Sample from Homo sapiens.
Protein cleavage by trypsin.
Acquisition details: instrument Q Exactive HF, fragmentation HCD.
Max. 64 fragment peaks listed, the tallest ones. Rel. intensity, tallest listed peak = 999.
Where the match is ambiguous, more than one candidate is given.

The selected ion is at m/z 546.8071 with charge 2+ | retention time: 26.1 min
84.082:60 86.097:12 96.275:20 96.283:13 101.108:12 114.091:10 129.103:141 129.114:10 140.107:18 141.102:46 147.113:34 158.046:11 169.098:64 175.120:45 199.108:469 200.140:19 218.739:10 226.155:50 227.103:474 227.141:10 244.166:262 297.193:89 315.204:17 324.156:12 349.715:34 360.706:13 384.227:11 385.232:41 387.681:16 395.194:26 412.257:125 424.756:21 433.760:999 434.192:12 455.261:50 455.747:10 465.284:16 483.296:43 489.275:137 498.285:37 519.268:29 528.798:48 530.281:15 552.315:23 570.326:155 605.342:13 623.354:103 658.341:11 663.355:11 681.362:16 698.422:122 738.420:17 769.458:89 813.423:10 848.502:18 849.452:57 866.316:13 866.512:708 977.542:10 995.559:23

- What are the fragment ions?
  147.113 is y1 +K, 244.166 is y2 +P, 315.204 is y3 +A, 412.257 is y4 +P, 483.296 is y5 +A, 570.326 is y6 +S, 698.422 is y7 +K, 349.715 is y7++, 769.458 is y8 +A, 385.232 is y8++, 866.512 is y9 +P, 433.760 is y9++, 995.559 is y10 +E, 498.285 is y10++, 227.103 is b2 +PE, 324.156 is b3 +P, 395.194 is b4 +A, 681.362 is b7 +KSA, 849.452 is b9 +PA, 129.103 is y1-H2O, 226.155 is y2-H2O, 227.141 is y2-NH3, 297.193 is y3-H2O, 552.315 is y6-H2O, 848.502 is y9-H2O, 424.756 is y9-H2O++, 977.542 is y10-H2O, 489.275 is y10-H2O++, 199.108 is a2, 141.102 is int PA-CO, 169.098 is int PA, 200.140 is int AK, 384.227 is int PAKS, 455.261 is int PAKSA, 84.082 is immonium K-NH3, 101.108 is immonium K

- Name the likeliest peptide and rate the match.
  PEPAKSAPAPK [99%]